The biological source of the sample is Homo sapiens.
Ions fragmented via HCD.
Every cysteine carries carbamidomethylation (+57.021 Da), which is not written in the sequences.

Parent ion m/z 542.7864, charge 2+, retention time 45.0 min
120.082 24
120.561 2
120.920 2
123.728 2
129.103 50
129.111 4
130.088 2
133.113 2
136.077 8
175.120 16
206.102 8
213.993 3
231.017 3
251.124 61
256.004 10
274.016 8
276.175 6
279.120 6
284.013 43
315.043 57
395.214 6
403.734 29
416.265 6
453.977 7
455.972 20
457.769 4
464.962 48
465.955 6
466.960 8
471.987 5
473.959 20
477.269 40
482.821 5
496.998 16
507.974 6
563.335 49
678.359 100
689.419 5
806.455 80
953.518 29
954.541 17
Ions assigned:
175.120 → y1
416.265 → y3
563.335 → y4
678.359 → y5
806.455 → y6
403.734 → y6 2+
953.518 → y7
477.269 → y7 2+
279.120 → b2
395.214 → y6-NH3 2+
251.124 → a2
276.175 → FK internal
120.082 → immonium F
Putative peptide: MFKDFQLR - 0.99
Theoretical neutral mass: 1083.5535 Da; Precursor mass error: +4.3 ppm; Share of listed intensity explained: 55%; Bonds covered: 6 of 7; Source protein: Disabled homolog 2 (DAB2, P98082); Residues: 654-661; Precursor neutral mass: 1083.558 Da; Residues whose order the peaks leave open: Q6-L7